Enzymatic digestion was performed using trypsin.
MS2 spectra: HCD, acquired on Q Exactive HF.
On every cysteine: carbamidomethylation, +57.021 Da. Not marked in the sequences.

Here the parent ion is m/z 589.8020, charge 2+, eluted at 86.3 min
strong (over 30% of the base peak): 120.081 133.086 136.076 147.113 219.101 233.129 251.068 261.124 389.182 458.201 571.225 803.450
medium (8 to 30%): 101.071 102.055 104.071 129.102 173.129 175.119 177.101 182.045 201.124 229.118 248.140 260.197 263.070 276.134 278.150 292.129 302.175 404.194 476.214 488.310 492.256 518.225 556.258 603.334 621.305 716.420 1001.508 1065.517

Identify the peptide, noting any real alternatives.
#1 IDM[Oxidation]SLDDIIK	99%

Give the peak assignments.
y_7 at 803.450, y_1 at 147.113, b_2 at 229.118, y_1-18 at 129.102, y_9 at 1065.517, a_2 at 201.124, y_2 at 260.197, y_5 at 603.334, y_5^2 at 302.175, y_6 at 716.420, y_4 at 488.310

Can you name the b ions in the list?
b2.

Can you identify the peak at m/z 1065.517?
The peak at m/z 1065.517 is y_9: the last 9 residues (DMSLDDIIK), charge 1+.